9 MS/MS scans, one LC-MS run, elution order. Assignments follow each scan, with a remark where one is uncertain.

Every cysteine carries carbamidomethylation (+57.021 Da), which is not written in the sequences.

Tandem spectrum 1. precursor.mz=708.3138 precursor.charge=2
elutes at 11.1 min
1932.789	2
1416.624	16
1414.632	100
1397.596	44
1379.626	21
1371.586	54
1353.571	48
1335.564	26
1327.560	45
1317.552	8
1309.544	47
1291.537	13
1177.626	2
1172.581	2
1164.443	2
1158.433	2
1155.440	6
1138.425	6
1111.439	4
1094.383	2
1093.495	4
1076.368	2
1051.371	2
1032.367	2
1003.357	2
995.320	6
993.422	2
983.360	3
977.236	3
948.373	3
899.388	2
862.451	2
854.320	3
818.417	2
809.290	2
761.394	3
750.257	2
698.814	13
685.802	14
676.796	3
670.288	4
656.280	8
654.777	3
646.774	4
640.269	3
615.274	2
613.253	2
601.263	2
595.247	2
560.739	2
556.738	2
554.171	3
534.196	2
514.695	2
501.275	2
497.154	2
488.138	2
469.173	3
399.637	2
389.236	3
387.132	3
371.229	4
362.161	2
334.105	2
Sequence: SQAGEGTATAEEIK and an aluminium ion in place of three protons (+23.958 Da), position not fixed by the fragments [long shot]
Assignments:
| m/z | ion |
|---|---|
| 389.236 | y3 |
| 761.394 | y7 |
| 862.451 | y8 |
| 497.154 | b5 |
| 554.171 | b6 |
| 371.229 | y3-H2O |
| 556.738 | y11-NH3^2 |
| 656.280 | y13-NH3^2 |
| 809.290 | b9-H2O |
| 1138.425 | b12-H2O |

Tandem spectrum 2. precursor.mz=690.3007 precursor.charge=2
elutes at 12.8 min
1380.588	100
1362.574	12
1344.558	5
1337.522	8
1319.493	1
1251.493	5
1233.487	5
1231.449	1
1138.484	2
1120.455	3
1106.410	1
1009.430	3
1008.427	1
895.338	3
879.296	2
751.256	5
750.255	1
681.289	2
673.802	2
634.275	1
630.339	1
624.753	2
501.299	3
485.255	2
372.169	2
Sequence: IEELPDEPEKK + an iron(III) ion in place of three protons (+52.911 Da) (site open) [toss-up]
Assignments:
| m/z | ion |
|---|---|
| 501.299 | y4 |
| 630.339 | y5 |
| 895.338 | y7 |
| 1008.427 | y8 |
| 485.255 | b4 |
| 750.255 | b6 |
| 879.296 | b7 |
| 1233.487 | b10 |
| 1120.455 | y9-NH3 |
| 624.753 | y10-H2O^2 |
| 681.289 | parent-H2O^2 |

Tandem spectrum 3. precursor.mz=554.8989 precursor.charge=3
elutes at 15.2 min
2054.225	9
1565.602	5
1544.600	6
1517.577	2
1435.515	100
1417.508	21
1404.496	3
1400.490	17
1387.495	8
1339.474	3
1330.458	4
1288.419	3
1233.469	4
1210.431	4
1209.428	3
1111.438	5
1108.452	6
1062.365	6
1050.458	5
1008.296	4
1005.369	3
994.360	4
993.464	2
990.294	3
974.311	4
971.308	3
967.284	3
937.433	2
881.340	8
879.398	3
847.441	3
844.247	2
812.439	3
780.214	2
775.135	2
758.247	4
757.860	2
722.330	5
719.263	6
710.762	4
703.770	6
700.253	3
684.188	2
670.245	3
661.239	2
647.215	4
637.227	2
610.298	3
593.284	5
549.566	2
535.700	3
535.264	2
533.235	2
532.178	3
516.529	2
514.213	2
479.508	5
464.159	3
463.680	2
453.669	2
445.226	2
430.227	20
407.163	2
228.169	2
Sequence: VKPEFASEEYPEGK, carrying an iron(III) ion in place of three protons (+52.911 Da) at an undetermined site [toss-up]
Assignments:
| m/z | ion |
|---|---|
| 430.227 | y4 |
| 593.284 | y5 |
| 722.330 | y6 |
| 1209.428 | y10 |
| 1435.515 | y12 |
| 228.169 | b2 |
| 535.700 | b9^2 |
| 1417.508 | y12-H2O |
| 1210.431 | y10 iso1 |

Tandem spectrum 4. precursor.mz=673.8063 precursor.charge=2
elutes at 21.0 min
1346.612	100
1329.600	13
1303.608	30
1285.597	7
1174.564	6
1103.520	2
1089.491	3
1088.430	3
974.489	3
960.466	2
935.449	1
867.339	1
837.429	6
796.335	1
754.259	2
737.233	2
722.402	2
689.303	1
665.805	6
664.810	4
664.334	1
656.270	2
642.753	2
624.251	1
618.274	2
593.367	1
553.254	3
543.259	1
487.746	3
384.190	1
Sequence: (+43.01)-EAEHDEIYGIK [toss-up]
Assignments:
| m/z | ion |
|---|---|
| 593.367 | y5 |
| 722.402 | y6 |
| 837.429 | y7 |
| 974.489 | y8 |
| 487.746 | y8^2 |
| 1103.520 | y9 |
| 1174.564 | y10 |
| 754.259 | b6 |
| 867.339 | b7 |
| 543.259 | y9-H2O^2 |
| 664.810 | parent-H2O^2 |
| 1346.612 | parent |

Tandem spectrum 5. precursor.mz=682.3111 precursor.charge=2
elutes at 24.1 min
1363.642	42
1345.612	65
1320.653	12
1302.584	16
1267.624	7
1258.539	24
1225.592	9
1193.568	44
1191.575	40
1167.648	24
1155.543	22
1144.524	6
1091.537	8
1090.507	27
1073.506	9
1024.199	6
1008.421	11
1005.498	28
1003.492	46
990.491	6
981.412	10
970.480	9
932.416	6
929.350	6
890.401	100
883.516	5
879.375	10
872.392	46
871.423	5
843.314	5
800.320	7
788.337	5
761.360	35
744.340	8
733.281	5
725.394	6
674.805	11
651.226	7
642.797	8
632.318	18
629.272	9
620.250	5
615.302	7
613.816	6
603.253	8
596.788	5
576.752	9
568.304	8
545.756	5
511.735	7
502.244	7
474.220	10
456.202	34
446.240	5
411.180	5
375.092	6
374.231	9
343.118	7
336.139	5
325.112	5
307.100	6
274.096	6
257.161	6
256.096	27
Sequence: (+43.01)-ETSIEEEELNK [likely]
Assignments:
| m/z | ion |
|---|---|
| 374.231 | y3 |
| 632.318 | y5 |
| 761.360 | y6 |
| 890.401 | y7 |
| 1003.492 | y8 |
| 502.244 | y8^2 |
| 1090.507 | y9 |
| 545.756 | y9^2 |
| 1191.575 | y10 |
| 274.096 | b2 |
| 474.220 | b4 |
| 603.253 | b5 |
| 615.302 | y5-NH3 |
| 744.340 | y6-NH3 |
| 872.392 | y7-H2O |
| 1073.506 | y9-NH3 |
| 256.096 | b2-H2O |
| 343.118 | b3-H2O |
| 456.202 | b4-H2O |
| 843.314 | b7-H2O |

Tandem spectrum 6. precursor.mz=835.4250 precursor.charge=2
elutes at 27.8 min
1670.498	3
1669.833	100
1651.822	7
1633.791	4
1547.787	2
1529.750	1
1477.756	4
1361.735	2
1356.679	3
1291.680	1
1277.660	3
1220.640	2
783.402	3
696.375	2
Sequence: WKPQPVVNN(+0.98)GVGLSSS [toss-up]; alternatively WKPQPVVN(+0.98)NGVGLSSS [long shot]
These differ only in where the modification sits.
Assignments under the best match:
| m/z | ion |
|---|---|
| 1220.640 | b11 |
| 1277.660 | b12 |
| 1477.756 | b14 |
| 1547.787 | b15-NH3 |

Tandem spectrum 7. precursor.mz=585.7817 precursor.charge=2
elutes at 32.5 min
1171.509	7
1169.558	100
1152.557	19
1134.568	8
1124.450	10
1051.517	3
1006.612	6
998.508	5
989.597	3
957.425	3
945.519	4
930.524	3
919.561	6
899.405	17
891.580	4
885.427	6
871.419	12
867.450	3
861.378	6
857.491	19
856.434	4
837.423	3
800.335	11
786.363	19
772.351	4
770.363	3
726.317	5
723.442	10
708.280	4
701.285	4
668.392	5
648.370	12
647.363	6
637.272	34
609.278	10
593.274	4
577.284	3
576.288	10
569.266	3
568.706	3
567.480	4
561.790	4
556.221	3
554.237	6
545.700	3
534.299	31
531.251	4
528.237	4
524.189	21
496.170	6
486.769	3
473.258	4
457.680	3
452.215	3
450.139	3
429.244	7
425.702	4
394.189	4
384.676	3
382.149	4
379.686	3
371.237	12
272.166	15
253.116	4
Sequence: GDLVDLYVPR plus an aluminium ion in place of three protons (+23.958 Da), site not determined [very likely]
Assignments:
| m/z | ion |
|---|---|
| 272.166 | y2 |
| 371.237 | y3 |
| 534.299 | y4 |
| 786.363 | y6 |
| 885.427 | y7 |
| 998.508 | y8 |
| 524.189 | b5 |
| 637.272 | b6 |
| 800.335 | b7 |
| 899.405 | b8 |
| 609.278 | a6 |

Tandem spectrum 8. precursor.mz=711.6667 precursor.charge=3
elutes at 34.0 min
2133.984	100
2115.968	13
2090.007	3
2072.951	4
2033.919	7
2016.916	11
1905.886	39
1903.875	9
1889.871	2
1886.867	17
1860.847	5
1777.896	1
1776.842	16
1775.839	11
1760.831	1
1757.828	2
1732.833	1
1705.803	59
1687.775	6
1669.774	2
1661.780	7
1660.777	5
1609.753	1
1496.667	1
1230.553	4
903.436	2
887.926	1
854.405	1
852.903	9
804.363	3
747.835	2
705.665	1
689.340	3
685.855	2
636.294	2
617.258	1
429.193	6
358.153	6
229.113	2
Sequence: no peptide assigned

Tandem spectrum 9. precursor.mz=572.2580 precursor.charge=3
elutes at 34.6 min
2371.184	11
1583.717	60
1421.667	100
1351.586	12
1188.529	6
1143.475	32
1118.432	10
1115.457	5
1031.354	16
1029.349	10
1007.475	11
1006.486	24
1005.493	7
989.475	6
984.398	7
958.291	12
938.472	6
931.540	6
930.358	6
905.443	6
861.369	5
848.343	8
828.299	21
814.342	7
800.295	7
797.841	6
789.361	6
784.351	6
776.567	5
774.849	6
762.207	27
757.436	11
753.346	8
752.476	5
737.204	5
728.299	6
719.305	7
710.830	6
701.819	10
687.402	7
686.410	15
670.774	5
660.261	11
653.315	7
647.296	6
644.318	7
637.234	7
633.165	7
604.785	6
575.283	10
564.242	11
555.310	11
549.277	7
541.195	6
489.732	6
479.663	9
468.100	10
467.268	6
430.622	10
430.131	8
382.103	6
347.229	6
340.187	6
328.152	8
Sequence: MYDVAEPVALPELSK with an iron(III) ion in place of three protons (+52.911 Da) (unlocalised) [very likely]
Assignments:
| m/z | ion |
|---|---|
| 347.229 | y3 |
| 686.410 | y6 |
| 757.436 | y7 |
| 653.315 | y12^2 |
| 710.830 | y13^2 |
| 1583.717 | y14 |
| 762.207 | b6 |
| 1029.349 | b9 |
| 555.310 | y5-H2O |
| 1188.529 | y11-H2O |
| 644.318 | y12-H2O^2 |
| 701.819 | y13-H2O^2 |
| 340.187 | int(LPE) |

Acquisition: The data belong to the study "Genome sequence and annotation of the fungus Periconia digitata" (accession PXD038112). The origin of the sample is Periconia digitata. Recorded for this sample: strain: Y3 (CNCM I-4278); material: mycelium. Protease used: trypsin. The data come from timsTOF Pro.